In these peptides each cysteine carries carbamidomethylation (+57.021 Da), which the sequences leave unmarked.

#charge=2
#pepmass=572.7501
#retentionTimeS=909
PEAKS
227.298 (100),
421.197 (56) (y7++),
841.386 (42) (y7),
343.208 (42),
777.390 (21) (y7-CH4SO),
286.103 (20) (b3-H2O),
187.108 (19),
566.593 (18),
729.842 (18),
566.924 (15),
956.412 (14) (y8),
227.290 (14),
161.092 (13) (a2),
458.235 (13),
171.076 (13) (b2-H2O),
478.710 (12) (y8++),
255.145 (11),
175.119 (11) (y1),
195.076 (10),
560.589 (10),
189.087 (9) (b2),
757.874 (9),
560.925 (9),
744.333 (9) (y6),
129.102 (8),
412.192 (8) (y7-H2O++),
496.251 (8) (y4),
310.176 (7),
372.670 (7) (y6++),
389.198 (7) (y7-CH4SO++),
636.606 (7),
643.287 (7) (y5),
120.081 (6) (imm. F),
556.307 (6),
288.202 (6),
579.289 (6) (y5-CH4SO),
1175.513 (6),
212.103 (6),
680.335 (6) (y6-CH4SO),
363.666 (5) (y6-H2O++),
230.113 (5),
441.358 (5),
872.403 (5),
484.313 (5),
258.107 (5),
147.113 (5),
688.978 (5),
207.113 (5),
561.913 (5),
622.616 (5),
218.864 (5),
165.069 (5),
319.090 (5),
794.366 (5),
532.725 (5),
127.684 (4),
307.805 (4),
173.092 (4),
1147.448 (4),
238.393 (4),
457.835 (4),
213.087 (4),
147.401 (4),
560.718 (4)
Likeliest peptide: TSDPTM(+15.99)SSFR (confidence 99%)
Calculated monoisotopic mass: 1143.4866 Da | Source protein: Collagen alpha-1(XII) chain (COL12A1, Q99715) | Protein's organism: Homo sapiens

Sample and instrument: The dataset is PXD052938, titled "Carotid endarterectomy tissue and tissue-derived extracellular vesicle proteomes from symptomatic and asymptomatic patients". The sample was prepared from Homo sapiens. The peptides come from proteins digested with trypsin. Setup: Orbitrap Exploris 480, HCD.